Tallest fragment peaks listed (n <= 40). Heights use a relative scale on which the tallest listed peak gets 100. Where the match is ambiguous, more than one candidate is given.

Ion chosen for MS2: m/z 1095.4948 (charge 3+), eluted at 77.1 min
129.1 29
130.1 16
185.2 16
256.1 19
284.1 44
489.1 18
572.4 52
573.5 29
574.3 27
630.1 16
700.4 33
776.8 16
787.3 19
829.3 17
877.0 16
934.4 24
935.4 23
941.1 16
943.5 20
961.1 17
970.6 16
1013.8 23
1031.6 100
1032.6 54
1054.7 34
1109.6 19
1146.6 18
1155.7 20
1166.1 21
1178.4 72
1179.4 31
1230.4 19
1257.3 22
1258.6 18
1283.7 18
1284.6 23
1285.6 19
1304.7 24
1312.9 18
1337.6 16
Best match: DAPWTTGSNEKAPDMSSSEDFPSFGAPVTQK
Confidence in the match: possible
Labelled peaks:
- y5, 572.4
- y7, 700.4
- y9, 934.4
- y10, 1031.6
- b3, 284.1
- b12, 1258.6
- b12++, 630.1
- y1-H2O, 129.1
- y8-H2O, 829.3
- b13-H2O, 1337.6
- a3, 256.1
- y22++ or y11, 1178.4
- y10 isotope, 1032.6

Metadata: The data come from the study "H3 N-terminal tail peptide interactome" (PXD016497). Sample origin: Xenopus laevis. Enzymatic digestion was performed using trypsin. Fragmentation was carried out by HCD, with Orbitrap Fusion as the instrument. Fragment m/z values are accurate only to about 0.5.